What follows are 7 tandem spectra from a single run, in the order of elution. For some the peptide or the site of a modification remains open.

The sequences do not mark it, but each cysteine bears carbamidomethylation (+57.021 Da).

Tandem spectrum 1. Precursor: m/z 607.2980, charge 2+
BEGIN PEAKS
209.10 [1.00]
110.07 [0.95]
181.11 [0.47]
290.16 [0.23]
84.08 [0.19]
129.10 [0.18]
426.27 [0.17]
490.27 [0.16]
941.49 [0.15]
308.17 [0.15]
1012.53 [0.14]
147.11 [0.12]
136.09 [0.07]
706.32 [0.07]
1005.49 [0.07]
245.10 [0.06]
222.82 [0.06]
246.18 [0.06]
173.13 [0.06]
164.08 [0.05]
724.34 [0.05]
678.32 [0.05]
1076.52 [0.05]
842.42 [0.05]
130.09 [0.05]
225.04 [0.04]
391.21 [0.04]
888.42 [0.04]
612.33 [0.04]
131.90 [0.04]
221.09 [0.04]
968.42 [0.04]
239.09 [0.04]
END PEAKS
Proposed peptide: HAVTEAS(+27.99)PM(+15.99)VK
Match confidence: 0.65
Competing matches: HAVT(+27.99)EASPM(+15.99)VK (0.20)
Peak labels (first sequence):
BEGIN PEAKS
209.10 [1.00] "b2"
110.07 [0.95] "H immonium"
181.11 [0.47] "a2"
290.16 [0.23] "b3-H2O"
84.08 [0.19] "K-NH3 immonium"
129.10 [0.18] "y1-H2O"
426.27 [0.17] "y4-CH4SO"
490.27 [0.16] "y4"
941.49 [0.15] "y9-CH4SO"
308.17 [0.15] "b3"
1012.53 [0.14] "y10-CH4SO"
147.11 [0.12] "y1"
136.09 [0.07] "unknown"
706.32 [0.07] "b7-H2O"
1005.49 [0.07] "y9"
245.10 [0.06] "PM(+15.99) internal"
222.82 [0.06] "unknown"
246.18 [0.06] "y2"
173.13 [0.06] "unknown"
164.08 [0.05] "unknown"
724.34 [0.05] "b7"
678.32 [0.05] "unknown"
1076.52 [0.05] "y10"
842.42 [0.05] "y8-CH4SO"
130.09 [0.05] "y1-NH3"
225.04 [0.04] "unknown"
391.21 [0.04] "b4-H2O"
888.42 [0.04] "y8-H2O"
612.33 [0.04] "y6-CH4SO"
131.90 [0.04] "unknown"
221.09 [0.04] "unknown"
968.42 [0.04] "b9"
239.09 [0.04] "unknown"
END PEAKS

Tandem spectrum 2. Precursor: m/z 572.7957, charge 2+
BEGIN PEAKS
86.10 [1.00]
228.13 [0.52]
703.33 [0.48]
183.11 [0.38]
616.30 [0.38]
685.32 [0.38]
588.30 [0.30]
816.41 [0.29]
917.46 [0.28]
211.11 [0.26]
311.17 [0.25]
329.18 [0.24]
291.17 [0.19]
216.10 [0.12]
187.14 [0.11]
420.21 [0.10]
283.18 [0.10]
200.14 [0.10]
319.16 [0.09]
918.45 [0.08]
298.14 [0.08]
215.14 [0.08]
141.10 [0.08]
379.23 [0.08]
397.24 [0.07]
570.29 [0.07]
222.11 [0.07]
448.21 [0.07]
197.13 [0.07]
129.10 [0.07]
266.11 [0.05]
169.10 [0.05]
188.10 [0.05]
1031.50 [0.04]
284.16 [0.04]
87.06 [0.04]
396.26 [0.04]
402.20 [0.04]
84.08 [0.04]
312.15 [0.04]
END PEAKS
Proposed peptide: LNTLS(+27.99)PAEGSK
Match confidence: 0.85
PTMs: formylation on S5 | Calculated monoisotopic mass: 1143.5772 Da | Bond coverage: 7 of 10 | Residues whose order the peaks leave open: P6-A7, G9-K11
Peak labels:
BEGIN PEAKS
86.10 [1.00] "L/I immonium"
228.13 [0.52] "b2"
703.33 [0.48] "y7"
183.11 [0.38] "unknown"
616.30 [0.38] "unknown"
685.32 [0.38] "y7-H2O"
588.30 [0.30] "y6"
816.41 [0.29] "y8"
917.46 [0.28] "y9"
211.11 [0.26] "b2-NH3"
311.17 [0.25] "b3-H2O"
329.18 [0.24] "b3"
291.17 [0.19] "y3"
216.10 [0.12] "NT internal"
187.14 [0.11] "TL-CO internal"
420.21 [0.10] "y4"
283.18 [0.10] "unknown"
200.14 [0.10] "a2"
319.16 [0.09] "unknown"
918.45 [0.08] "unknown"
298.14 [0.08] "PAE internal"
215.14 [0.08] "TL internal"
141.10 [0.08] "PA-CO internal"
379.23 [0.08] "unknown"
397.24 [0.07] "unknown"
570.29 [0.07] "y6-H2O"
222.11 [0.07] "unknown"
448.21 [0.07] "unknown"
197.13 [0.07] "TL-H2O internal"
129.10 [0.07] "y1-H2O"
266.11 [0.05] "unknown"
169.10 [0.05] "PA internal"
188.10 [0.05] "NT-CO internal"
1031.50 [0.04] "y10"
284.16 [0.04] "unknown"
87.06 [0.04] "N immonium"
396.26 [0.04] "unknown"
402.20 [0.04] "y4-H2O"
84.08 [0.04] "K-NH3 immonium"
312.15 [0.04] "b3-NH3"
END PEAKS

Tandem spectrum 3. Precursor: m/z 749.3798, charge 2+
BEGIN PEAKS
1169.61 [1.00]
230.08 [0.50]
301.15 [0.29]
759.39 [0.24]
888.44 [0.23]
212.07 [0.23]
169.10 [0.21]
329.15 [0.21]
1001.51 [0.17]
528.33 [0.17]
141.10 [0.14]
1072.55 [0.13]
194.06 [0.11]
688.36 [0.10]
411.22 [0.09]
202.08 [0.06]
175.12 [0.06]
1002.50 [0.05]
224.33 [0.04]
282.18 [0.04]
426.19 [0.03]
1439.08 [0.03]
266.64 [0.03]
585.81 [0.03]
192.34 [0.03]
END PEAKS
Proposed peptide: (+27.99)-SNVPALEACPQKR
Match confidence: 0.60
Competing matches: S(+27.99)NVPALEACPQKR (0.30)
Peak labels (first sequence):
BEGIN PEAKS
1169.61 [1.00] "y10"
230.08 [0.50] "b2"
301.15 [0.29] "a3"
759.39 [0.24] "y6"
888.44 [0.23] "y7"
212.07 [0.23] "b2-H2O"
169.10 [0.21] "PA internal"
329.15 [0.21] "b3"
1001.51 [0.17] "y8"
528.33 [0.17] "y4"
141.10 [0.14] "PA-CO internal"
1072.55 [0.13] "y9"
194.06 [0.11] "unknown"
688.36 [0.10] "y5"
411.22 [0.09] "PALE internal"
202.08 [0.06] "a2"
175.12 [0.06] "y1"
1002.50 [0.05] "unknown"
224.33 [0.04] "unknown"
282.18 [0.04] "PAL internal"
426.19 [0.03] "b4"
1439.08 [0.03] "unknown"
266.64 [0.03] "unknown"
585.81 [0.03] "unknown"
192.34 [0.03] "unknown"
END PEAKS

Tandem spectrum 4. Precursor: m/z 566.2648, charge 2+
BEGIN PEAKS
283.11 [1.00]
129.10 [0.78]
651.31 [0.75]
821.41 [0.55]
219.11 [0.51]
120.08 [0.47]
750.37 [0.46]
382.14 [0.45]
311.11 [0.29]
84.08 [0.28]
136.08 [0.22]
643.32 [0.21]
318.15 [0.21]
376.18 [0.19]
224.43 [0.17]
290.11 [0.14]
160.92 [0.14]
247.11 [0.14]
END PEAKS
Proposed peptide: M(+15.99)YAVFQS(+27.99)GGK
Match confidence: 0.40
Peak labels:
BEGIN PEAKS
283.11 [1.00] "a2"
129.10 [0.78] "y1-H2O"
651.31 [0.75] "y6"
821.41 [0.55] "y8"
219.11 [0.51] "unknown"
120.08 [0.47] "F immonium"
750.37 [0.46] "y7"
382.14 [0.45] "b3"
311.11 [0.29] "b2"
84.08 [0.28] "K-NH3 immonium"
136.08 [0.22] "Y immonium"
643.32 [0.21] "unknown"
318.15 [0.21] "b3-CH4SO"
376.18 [0.19] "y4"
224.43 [0.17] "unknown"
290.11 [0.14] "unknown"
160.92 [0.14] "unknown"
247.11 [0.14] "b2-CH4SO"
END PEAKS

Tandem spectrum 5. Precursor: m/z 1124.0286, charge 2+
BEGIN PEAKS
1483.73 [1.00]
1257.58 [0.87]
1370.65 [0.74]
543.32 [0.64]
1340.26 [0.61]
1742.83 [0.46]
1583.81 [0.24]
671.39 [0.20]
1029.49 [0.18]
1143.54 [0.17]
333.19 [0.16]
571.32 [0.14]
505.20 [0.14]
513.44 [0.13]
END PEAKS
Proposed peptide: FDGNACVILNNNS(+27.99)EQPIGTR
Match confidence: 0.35
Peak labels:
BEGIN PEAKS
1483.73 [1.00] "y13"
1257.58 [0.87] "y11"
1370.65 [0.74] "y12"
543.32 [0.64] "y5"
1340.26 [0.61] "unknown"
1742.83 [0.46] "y15"
1583.81 [0.24] "unknown"
671.39 [0.20] "y6"
1029.49 [0.18] "y9"
1143.54 [0.17] "y10"
333.19 [0.16] "y3"
571.32 [0.14] "unknown"
505.20 [0.14] "b5"
513.44 [0.13] "unknown"
END PEAKS

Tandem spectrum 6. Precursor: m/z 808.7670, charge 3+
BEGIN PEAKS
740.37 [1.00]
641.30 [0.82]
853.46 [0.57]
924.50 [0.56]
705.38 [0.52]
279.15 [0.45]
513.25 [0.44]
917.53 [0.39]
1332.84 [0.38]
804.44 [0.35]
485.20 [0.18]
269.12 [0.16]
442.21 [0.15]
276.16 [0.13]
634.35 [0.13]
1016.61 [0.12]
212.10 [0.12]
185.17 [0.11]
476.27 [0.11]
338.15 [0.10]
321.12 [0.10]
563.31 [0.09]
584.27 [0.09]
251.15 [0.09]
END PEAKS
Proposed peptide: (+27.99)-HIYAQVIAPNGSEVLVAASTVEK
Match confidence: 0.85
PTMs: formylation on the N-terminus | Calculated monoisotopic mass: 2423.2696 Da | Bond coverage: 15 of 22 | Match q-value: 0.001 | Residues whose order the peaks leave open: H1-I2, P9-E13, T20-V21, E22-K23
Peak labels:
BEGIN PEAKS
740.37 [1.00] "b6"
641.30 [0.82] "b5"
853.46 [0.57] "b7"
924.50 [0.56] "b8"
705.38 [0.52] "y7"
279.15 [0.45] "b2"
513.25 [0.44] "b4"
917.53 [0.39] "y9"
1332.84 [0.38] "unknown"
804.44 [0.35] "y8"
485.20 [0.18] "PNGSE internal"
269.12 [0.16] "PNG internal"
442.21 [0.15] "b3"
276.16 [0.13] "y2"
634.35 [0.13] "y6"
1016.61 [0.12] "y10"
212.10 [0.12] "PN internal"
185.17 [0.11] "unknown"
476.27 [0.11] "y4"
338.15 [0.10] "unknown"
321.12 [0.10] "unknown"
563.31 [0.09] "y5"
584.27 [0.09] "unknown"
251.15 [0.09] "a2"
END PEAKS

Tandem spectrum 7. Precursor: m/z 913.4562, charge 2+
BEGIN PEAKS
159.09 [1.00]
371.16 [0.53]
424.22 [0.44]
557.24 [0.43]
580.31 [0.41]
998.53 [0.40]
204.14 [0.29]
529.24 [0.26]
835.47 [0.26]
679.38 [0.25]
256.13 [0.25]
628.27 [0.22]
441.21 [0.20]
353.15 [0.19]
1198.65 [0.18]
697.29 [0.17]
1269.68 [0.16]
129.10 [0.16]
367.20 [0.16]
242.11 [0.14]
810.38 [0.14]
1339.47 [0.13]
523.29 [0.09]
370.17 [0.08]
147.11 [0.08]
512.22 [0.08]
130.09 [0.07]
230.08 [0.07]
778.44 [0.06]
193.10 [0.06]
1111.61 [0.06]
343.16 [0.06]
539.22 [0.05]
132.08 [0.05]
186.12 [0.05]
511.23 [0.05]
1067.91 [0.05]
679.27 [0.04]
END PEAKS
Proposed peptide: (+27.99)-LNDWASIYGVVGVGYGK
Match confidence: 0.90
PTMs: formylation on the N-terminus | Calculated monoisotopic mass: 1824.9046 Da | Bond coverage: 15 of 16 | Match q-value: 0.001 | Residues whose order the peaks leave open: L1-N2
Peak labels:
BEGIN PEAKS
159.09 [1.00] "W immonium"
371.16 [0.53] "b3"
424.22 [0.44] "y4"
557.24 [0.43] "b4"
580.31 [0.41] "y6"
998.53 [0.40] "y10"
204.14 [0.29] "y2"
529.24 [0.26] "a4"
835.47 [0.26] "y9"
679.38 [0.25] "y7"
256.13 [0.25] "b2"
628.27 [0.22] "b5"
441.21 [0.20] "unknown"
353.15 [0.19] "b3-H2O"
1198.65 [0.18] "y12"
697.29 [0.17] "b6-H2O"
1269.68 [0.16] "y13"
129.10 [0.16] "y1-H2O"
367.20 [0.16] "y3"
242.11 [0.14] "unknown"
810.38 [0.14] "b7-H2O"
1339.47 [0.13] "unknown"
523.29 [0.09] "y5"
370.17 [0.08] "unknown"
147.11 [0.08] "y1"
512.22 [0.08] "unknown"
130.09 [0.07] "y1-NH3"
230.08 [0.07] "ND internal"
778.44 [0.06] "y8"
193.10 [0.06] "unknown"
1111.61 [0.06] "y11"
343.16 [0.06] "a3"
539.22 [0.05] "b4-H2O"
132.08 [0.05] "unknown"
186.12 [0.05] "y2-H2O"
511.23 [0.05] "unknown"
1067.91 [0.05] "unknown"
679.27 [0.04] "unknown"
END PEAKS

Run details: The proteins had been digested by trypsin. Fragmentation technique: HCD.